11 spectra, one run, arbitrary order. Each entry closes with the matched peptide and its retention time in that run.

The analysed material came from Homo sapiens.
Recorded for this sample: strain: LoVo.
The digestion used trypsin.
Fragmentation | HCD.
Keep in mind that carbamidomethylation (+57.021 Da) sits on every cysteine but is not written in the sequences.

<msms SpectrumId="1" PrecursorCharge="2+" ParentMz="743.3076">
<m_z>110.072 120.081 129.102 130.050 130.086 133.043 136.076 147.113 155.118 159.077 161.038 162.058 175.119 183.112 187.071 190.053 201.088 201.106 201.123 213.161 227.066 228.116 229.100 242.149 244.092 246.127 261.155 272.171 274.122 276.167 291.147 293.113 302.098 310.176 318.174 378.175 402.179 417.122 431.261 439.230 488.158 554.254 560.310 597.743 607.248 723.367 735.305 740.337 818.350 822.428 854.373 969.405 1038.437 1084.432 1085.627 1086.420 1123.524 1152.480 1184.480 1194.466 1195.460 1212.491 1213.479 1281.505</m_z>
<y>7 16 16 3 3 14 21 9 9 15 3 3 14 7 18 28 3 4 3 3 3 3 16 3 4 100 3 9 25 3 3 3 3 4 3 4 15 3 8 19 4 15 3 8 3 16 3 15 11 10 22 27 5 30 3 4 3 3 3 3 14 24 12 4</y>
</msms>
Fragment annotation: {"y1 +R": 175.119, "y2 +T": 276.167, "y3 +Y": 439.230, "y4 +D": 554.254, "y5 +W": 740.337, "y6 +N": 854.373, "y7 +N[+0.9840]": 969.405, "y8 +D": 1084.432, "y9 +Q": 1212.491, "b2 +CL": 274.122, "b3 +Q": 402.179, "y9-NH3": 1195.460, "y9-H2O(2+)": 597.743, "a1": 133.043, "a2": 246.127, "int(LQ)": 242.149, "int(QD)": 244.092, "imm. Y": 136.076}
Shortlist:
#1 CLQDN[+0.9840]NWDYTR, fairly high, 95%
#2 CLQDNN[+0.9840]WDYTR, very low, 5%
Recorded at 39.9 min

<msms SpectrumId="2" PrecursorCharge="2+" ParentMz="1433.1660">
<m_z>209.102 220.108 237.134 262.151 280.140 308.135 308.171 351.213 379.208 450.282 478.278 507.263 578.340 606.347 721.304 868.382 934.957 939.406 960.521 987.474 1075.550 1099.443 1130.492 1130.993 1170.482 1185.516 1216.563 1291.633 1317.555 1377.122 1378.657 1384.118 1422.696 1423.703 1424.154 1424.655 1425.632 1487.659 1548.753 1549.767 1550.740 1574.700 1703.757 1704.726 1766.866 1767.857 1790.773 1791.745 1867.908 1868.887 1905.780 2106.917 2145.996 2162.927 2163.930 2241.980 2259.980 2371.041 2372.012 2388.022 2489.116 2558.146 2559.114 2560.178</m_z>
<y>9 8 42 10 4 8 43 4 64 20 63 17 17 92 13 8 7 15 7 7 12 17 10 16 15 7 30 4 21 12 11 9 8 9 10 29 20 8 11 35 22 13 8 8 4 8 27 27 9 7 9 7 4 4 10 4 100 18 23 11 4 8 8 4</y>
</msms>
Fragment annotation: {"y2 +SR": 262.151, "y6": 721.304, "y7 +F": 868.382, "y8 +A": 939.406, "y9 +C": 1099.443, "y10 +A": 1170.482, "y11 +F": 1317.555, "y13 +GI": 1487.659, "y14 +S": 1574.700, "y15 +E": 1703.757, "y16 +S": 1790.773, "y17 +D": 1905.780, "y20 +GSL": 2162.927, "y21 +P": 2259.980, "y21(2+)": 1130.492, "y22 +Q": 2388.022, "y24 +AV": 2558.146, "b2 +VH": 237.134, "b3 +A": 308.171, "b4 +A": 379.208, "b5 +V": 478.278, "b10": 960.521, "b11 +D": 1075.550, "b13 +SE": 1291.633, "b14 +S": 1378.657, "b16 +GI": 1548.753, "b18 +FA": 1766.866, "y22-H2O(2+)": 1185.516, "b23-NH3": 2371.041, "a4": 351.213, "a5": 450.282, "precursor-H2O(2+)": 1424.154, "precursor-NH3(2+)": 1424.655, "int(HA)": 209.102, "int(HAA)": 280.140, "y21(2+) isotope": 1130.993, "b18 isotope": 1767.857, "y20 isotope": 2163.930}
Shortlist:
#1 VHAAVQPGSLDSESGIFACAFDQSESR, high, 99%
Recorded at 123.8 min

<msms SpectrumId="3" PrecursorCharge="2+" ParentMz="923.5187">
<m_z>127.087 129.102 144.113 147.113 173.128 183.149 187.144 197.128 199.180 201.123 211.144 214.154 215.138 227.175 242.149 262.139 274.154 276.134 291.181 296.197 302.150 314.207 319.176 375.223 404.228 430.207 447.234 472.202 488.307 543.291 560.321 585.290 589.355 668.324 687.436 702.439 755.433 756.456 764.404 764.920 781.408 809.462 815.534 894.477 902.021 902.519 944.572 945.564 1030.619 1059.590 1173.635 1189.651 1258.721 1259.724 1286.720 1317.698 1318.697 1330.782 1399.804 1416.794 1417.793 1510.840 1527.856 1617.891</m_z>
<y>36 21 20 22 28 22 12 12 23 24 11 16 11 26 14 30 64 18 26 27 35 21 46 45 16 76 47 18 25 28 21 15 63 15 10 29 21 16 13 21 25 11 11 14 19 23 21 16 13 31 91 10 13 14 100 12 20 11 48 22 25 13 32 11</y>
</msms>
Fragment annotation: {"y1 +K": 147.113, "y2 +D": 262.139, "y3 +L": 375.223, "y4 +I": 488.307, "y5 +T": 589.355, "y6 +I": 702.439, "y8 +EI": 944.572, "y9 +D": 1059.590, "y10 +N": 1173.635, "y11 +L": 1286.720, "y12 +I": 1399.804, "y13 +Q": 1527.856, "b2 +[+43.0058]-KF": 319.176, "b3 +Q": 447.234, "b4 +I": 560.321, "y1-H2O": 129.102, "y13-NH3": 1510.840, "y13-H2O(2+)": 755.433, "b2-NH3": 302.150, "b3-NH3": 430.207, "b4-NH3": 543.291, "a1": 144.113, "a2": 291.181, "int(IT-CO)": 187.144, "int(IT-H2O)": 197.128, "int(IL-CO)": 199.180, "int(QI-CO)": 214.154, "int(IT)": 215.138, "int(IL)": 227.175, "int(QI)": 242.149, "int(FQ)": 276.134, "int(LNDE)": 472.202}
Shortlist:
#1 [+43.0058]-KFQILNDEIITILDK, fairly high, 85%
#2 K[+43.0058]FQILNDEIITILDK, very low, 15%
Recorded at 211.1 min

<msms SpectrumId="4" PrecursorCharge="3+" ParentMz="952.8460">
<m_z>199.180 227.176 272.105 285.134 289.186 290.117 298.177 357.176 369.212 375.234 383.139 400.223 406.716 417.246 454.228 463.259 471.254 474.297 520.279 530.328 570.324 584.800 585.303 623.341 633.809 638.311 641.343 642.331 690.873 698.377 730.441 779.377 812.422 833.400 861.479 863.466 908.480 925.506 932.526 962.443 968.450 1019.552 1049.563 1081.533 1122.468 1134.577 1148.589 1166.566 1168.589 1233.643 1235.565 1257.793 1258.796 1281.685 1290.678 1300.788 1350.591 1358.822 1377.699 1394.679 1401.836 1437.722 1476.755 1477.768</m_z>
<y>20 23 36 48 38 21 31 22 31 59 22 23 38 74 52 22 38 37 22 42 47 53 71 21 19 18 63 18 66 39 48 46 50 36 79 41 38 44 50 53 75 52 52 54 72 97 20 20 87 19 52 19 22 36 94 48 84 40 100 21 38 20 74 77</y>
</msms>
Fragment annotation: {"y3 +AAK": 289.186, "y4 +Q": 417.246, "y5 +I": 530.328, "y7 +SL": 730.441, "y8 +M": 861.479, "y9 +A": 932.526, "y10 +S": 1019.552, "y11 +D": 1134.577, "y12 +V": 1233.643, "y13 +G": 1290.678, "y14 +S": 1377.699, "y15 +V": 1476.755, "b4": 471.254, "b5 +V": 570.324, "b6 +Q": 698.377, "b7 +N": 812.422, "b7(2+)": 406.716, "b8 +L": 925.506, "b8(2+)": 463.259, "b10(2+) +GG": 520.279, "b11 +E": 1168.589, "b11(2+)": 584.800, "b12 +L": 1281.685, "b12(2+)": 641.343, "b13(2+) +V": 690.873, "y4-NH3": 400.223, "b4-NH3": 454.228, "b8-NH3": 908.480, "int(LI-CO)": 199.180, "int(LI)": 227.176, "int(SAM-H2O)": 272.105, "int(SAM)": 290.117, "int(EVQ)": 357.176, "b11(2+) isotope": 585.303, "y15 isotope": 1477.768}
Shortlist:
#1 [+43.0058]-VKAEVQNLGGELVVSGVDSAMSLIQAAK, high, 99%
Recorded at 229.2 min

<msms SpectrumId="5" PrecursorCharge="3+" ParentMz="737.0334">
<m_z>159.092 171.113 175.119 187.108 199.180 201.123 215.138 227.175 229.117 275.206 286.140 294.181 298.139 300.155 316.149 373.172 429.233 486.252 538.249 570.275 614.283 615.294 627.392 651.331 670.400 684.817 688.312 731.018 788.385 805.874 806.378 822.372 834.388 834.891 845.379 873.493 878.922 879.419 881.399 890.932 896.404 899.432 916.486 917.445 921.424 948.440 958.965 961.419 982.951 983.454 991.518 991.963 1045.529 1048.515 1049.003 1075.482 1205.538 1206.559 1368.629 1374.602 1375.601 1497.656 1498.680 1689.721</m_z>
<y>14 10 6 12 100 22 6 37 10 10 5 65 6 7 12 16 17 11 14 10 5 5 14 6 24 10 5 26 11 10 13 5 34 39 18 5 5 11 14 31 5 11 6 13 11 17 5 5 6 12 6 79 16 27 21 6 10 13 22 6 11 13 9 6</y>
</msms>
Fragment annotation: {"y2 +FK": 294.181, "y4 +ED": 538.249, "y5 +I": 651.331, "y6 +H": 788.385, "y7 +E": 917.445, "y8 +K": 1045.529, "y9 +C": 1205.538, "y10 +Y": 1368.629, "y10(2+)": 684.817, "y11 +E": 1497.656, "y12(2+) +L": 805.874, "y13(2+) +G": 834.388, "y14(2+) +I": 890.932, "y15(2+) +D": 948.440, "y16(2+) +S": 991.963, "y17(2+) +L": 1048.515, "b2 +IL": 227.175, "b4 +SD": 429.233, "y7-H2O": 899.432, "y16-H2O(2+)": 982.951, "y16-NH3(2+)": 983.454, "a2": 199.180, "precursor-H2O(3+)": 731.018, "int(IG)": 171.113, "int(LS)": 201.123, "int(DI)": 229.117, "int(DIG)": 286.140, "int(LSD-H2O)": 298.139, "int(GLE)": 300.155, "int(LSD)": 316.149, "int(SDIG)": 373.172, "y12(2+) isotope": 806.378, "y13(2+) isotope": 834.891}
Shortlist:
#1 ILSDIGLEYCKEHIEDFK, high, 99%
Recorded at 95.8 min

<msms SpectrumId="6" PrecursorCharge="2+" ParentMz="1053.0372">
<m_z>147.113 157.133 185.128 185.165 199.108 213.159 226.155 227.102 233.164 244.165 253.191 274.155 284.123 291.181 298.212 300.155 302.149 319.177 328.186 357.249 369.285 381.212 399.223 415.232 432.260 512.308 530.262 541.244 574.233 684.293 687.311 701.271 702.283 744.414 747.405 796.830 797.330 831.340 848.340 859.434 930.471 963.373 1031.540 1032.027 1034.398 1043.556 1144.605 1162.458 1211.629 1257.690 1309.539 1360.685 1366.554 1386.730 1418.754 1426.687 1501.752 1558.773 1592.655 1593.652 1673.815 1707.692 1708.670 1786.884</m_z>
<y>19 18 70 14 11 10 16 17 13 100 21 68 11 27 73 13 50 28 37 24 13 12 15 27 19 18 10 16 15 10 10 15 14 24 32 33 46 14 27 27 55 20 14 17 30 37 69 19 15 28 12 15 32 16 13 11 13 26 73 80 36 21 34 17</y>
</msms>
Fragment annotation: {"y1 +K": 147.113, "y2 +P": 244.165, "y3 +L": 357.249, "y6 +CNL": 744.414, "y7 +D": 859.434, "y8 +A": 930.471, "y9 +L": 1043.556, "y10 +T": 1144.605, "y11 +L": 1257.690, "y12 +E": 1386.730, "y13 +D": 1501.752, "y14 +G": 1558.773, "y15 +D": 1673.815, "y16 +L": 1786.884, "b2 +[+43.0058]-KF": 319.177, "b3 +L": 432.260, "y2-H2O": 226.155, "b2-NH3": 302.149, "b3-NH3": 415.232, "b4-NH3": 530.262, "a2": 291.181, "int(LAD)": 300.155}
Shortlist:
#1 [+43.0058]-KFLDGDELTLADCNLLPK, high, 98%
Recorded at 171.7 min

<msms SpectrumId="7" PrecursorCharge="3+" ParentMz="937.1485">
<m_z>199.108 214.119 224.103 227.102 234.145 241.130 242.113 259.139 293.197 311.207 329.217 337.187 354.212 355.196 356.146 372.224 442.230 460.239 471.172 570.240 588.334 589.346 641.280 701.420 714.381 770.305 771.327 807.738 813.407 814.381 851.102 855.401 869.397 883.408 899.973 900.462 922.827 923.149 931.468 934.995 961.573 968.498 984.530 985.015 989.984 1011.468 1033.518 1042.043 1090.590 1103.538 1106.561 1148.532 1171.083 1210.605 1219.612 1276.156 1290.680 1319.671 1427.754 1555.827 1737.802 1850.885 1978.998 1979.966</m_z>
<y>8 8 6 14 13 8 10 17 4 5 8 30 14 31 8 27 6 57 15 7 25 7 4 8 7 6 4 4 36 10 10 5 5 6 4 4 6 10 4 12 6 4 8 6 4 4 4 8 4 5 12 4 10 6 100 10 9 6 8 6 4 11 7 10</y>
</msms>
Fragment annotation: {"y2 +SK": 234.145, "y4 +PE": 460.239, "y5 +K": 588.334, "y6 +I": 701.420, "y8 +FL": 961.573, "y11 +AEE": 1290.680, "y12 +H": 1427.754, "y12(2+)": 714.381, "y13 +Q": 1555.827, "y16(2+) +AEI": 934.995, "y17(2+) +V": 984.530, "y18(2+) +D": 1042.043, "y19(2+) +E": 1106.561, "y20(2+) +E": 1171.083, "y21(2+) +P": 1219.612, "y21(3+)": 813.407, "y22(2+) +L": 1276.156, "y22(3+)": 851.102, "y23(2+) +S": 1319.671, "b2 +[+43.0058]-KS": 259.139, "b3 +L": 372.224, "y4-H2O": 442.230, "y18-NH3(2+)": 1033.518, "y21-H2O(2+)": 1210.605, "b2-H2O": 241.130, "b2-NH3": 242.113, "b3-H2O": 354.212, "b3-NH3": 355.196, "precursor-NH3(3+)": 931.468, "int(PE-CO)": 199.108, "int(PE)": 227.102, "int(PEE)": 356.146, "int(PEED)": 471.172, "int(PEEDV)": 570.240, "int(PEEDVA)": 641.280}
Shortlist:
#1 [+43.0058]-KSLPEEDVAEIQHAEEFLIKPESK, high, 99%
Recorded at 159.4 min

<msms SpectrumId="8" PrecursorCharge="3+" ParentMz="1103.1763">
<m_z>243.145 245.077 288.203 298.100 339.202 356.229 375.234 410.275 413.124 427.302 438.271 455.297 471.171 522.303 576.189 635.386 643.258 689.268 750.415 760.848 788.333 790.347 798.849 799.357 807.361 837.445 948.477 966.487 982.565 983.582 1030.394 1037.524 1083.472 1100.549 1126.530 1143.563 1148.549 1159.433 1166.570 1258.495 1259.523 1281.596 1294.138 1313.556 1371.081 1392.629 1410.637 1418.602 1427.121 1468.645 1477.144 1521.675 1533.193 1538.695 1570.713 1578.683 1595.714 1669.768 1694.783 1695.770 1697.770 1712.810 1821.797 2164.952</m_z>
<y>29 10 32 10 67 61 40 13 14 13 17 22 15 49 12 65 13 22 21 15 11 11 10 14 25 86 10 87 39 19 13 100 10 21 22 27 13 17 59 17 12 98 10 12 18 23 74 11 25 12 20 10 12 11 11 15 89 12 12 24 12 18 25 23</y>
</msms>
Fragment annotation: {"y2 +IR": 288.203, "y3 +S": 375.234, "y4 +F": 522.303, "y5 +I": 635.386, "y6 +D": 750.415, "y7 +S": 837.445, "y8 +E": 966.487, "y9 +A": 1037.524, "y10 +E": 1166.570, "y11 +D": 1281.596, "y12 +E": 1410.637, "y13 +Q": 1538.695, "y14 +G": 1595.714, "y15 +V": 1694.783, "y19": 2164.952, "y24(2+)": 1427.121, "y26(2+) +LV": 1533.193, "b2 +[+43.0058]-KA": 243.145, "b3 +L": 356.229, "b4 +V": 455.297, "b9": 1143.563, "b13(2+)": 807.361, "y8-H2O": 948.477, "y10-H2O": 1148.549, "y12-H2O": 1392.629, "y13-NH3": 1521.675, "y13-H2O(2+)": 760.848, "y14-NH3": 1578.683, "y24-NH3(2+)": 1418.602, "b3-NH3": 339.202, "b4-NH3": 438.271, "b9-NH3": 1126.530, "b13-NH3(2+)": 798.849, "b14-NH3": 1695.770, "a4": 427.302, "int(ED)": 245.077, "int(DCH)": 413.124, "int(PEDE)": 471.171, "int(DCHY)": 576.189, "b13-NH3(2+) isotope": 799.357}
Shortlist:
#1 [+43.0058]-KALVLDCHYPEDEVGQEDEAESDIFSIR, high, 99%
Recorded at 152.0 min

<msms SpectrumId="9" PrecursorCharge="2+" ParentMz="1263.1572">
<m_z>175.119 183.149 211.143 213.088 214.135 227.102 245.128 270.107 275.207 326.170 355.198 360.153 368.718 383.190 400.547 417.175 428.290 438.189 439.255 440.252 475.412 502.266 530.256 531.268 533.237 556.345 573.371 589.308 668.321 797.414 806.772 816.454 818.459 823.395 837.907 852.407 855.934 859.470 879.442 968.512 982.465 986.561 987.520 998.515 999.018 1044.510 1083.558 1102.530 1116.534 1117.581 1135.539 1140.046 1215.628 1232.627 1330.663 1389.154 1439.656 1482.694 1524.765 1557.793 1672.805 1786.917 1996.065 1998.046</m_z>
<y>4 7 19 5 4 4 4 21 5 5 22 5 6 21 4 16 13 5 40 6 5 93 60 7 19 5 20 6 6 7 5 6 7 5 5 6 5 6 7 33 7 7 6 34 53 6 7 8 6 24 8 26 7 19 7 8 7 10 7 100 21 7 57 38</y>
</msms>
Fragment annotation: {"y2 +KK": 275.207, "y5 +QGL": 573.371, "y7 +QD": 816.454, "y9 +GI": 986.561, "y10 +M": 1117.581, "y11 +D": 1232.627, "y14 +PID": 1557.793, "y15 +D": 1672.805, "y18 +PLL": 1996.065, "y18(2+)": 998.515, "y20(2+) +GI": 1083.558, "b2 +FP": 245.128, "b3 +D": 360.153, "b4 +G": 417.175, "b5 +I": 530.256, "b9": 968.512, "y4-NH3": 428.290, "y5-NH3": 556.345, "a5": 502.266, "int(IP-CO)": 183.149, "int(IP)": 211.143, "int(PD)": 213.088, "int(PDG)": 270.107, "int(LDP)": 326.170, "int(PDGI)": 383.190, "int(PLLD)": 439.255, "y18(2+) isotope": 999.018}
Shortlist:
#1 FPDGIPLLDPIDDMGIQDQGLKK, high, 99%
Recorded at 197.5 min

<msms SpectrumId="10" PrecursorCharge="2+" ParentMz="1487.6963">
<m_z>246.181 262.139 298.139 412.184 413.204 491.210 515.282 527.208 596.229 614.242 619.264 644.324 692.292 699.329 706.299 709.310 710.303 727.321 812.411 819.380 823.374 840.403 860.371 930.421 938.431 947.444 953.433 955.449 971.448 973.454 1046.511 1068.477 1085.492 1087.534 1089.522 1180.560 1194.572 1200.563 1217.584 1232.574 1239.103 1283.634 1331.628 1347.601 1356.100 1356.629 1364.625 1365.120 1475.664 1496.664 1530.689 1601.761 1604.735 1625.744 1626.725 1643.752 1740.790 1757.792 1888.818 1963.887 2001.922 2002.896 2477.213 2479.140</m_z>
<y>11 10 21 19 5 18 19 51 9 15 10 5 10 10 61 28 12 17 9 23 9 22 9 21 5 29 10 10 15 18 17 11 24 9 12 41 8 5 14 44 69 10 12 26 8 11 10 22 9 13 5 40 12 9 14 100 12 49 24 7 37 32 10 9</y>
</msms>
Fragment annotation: {"y2 +DK": 262.139, "y4 +ND": 491.210, "y5 +Q": 619.264, "y6 +S": 706.299, "y7 +L": 819.380, "y8 +Q": 947.444, "y9 +V": 1046.511, "y11 +GE": 1232.574, "y12 +D": 1347.601, "y13 +Q": 1475.664, "y15 +PA": 1643.752, "y16 +N": 1757.792, "y17 +M": 1888.818, "y18 +L": 2001.922, "y25(2+)": 1364.625, "b8": 860.371, "b9 +I": 973.454, "b11 +LM": 1217.584, "b12 +N": 1331.628, "y8-NH3": 930.421, "y15-H2O": 1625.744, "y15-NH3": 1626.725, "y16-NH3": 1740.790, "y25-NH3(2+)": 1356.100, "b9-H2O": 955.449, "b11-NH3": 1200.563, "int(PAE)": 298.139, "int(PAEN)": 412.184, "int(PAEND)": 527.208, "int(PAENDS)": 614.242, "y25(2+) isotope": 1365.120}
Shortlist:
#1 FVPAENDSILMNPAQDGEVQLSQNDDK, high, 99%
Recorded at 120.7 min

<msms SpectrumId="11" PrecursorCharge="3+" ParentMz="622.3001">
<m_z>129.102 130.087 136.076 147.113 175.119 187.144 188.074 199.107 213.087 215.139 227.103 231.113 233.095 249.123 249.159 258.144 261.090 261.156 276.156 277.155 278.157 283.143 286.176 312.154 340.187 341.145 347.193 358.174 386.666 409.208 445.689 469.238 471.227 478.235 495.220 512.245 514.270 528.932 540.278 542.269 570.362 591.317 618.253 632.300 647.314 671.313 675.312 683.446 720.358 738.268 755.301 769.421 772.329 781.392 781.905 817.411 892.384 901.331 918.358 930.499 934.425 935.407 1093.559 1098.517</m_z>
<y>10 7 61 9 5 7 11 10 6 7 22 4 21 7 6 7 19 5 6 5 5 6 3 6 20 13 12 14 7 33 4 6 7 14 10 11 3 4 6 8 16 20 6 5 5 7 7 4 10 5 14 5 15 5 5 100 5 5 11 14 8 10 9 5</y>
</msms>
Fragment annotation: {"y1 +K": 147.113, "y2 +E": 276.156, "y3 +A": 347.193, "y4 +M": 478.235, "y5 +L": 591.317, "y6 +E": 720.358, "y7 +P": 817.411, "y7(2+)": 409.208, "y8 +L": 930.499, "y9 +Y": 1093.559, "y13(2+)": 781.392, "b6": 772.329, "b6(2+)": 386.666, "y1-H2O": 129.102, "y1-NH3": 130.087, "y2-H2O": 258.144, "b6-NH3": 755.301, "b7-NH3": 918.358, "int(EP-CO)": 199.107, "int(EP)": 227.103, "int(YL-CO)": 249.159, "int(YL)": 277.155, "int(LPE)": 340.187, "int(PEN)": 341.145, "int(PENK)": 469.238, "int(PELM)": 471.227, "int(PENKY)": 632.300, "imm. Y": 136.076}
Shortlist:
#1 [+43.0058]-MEPENKYLPELMAEK, fairly high, 95%
Recorded at 116.0 min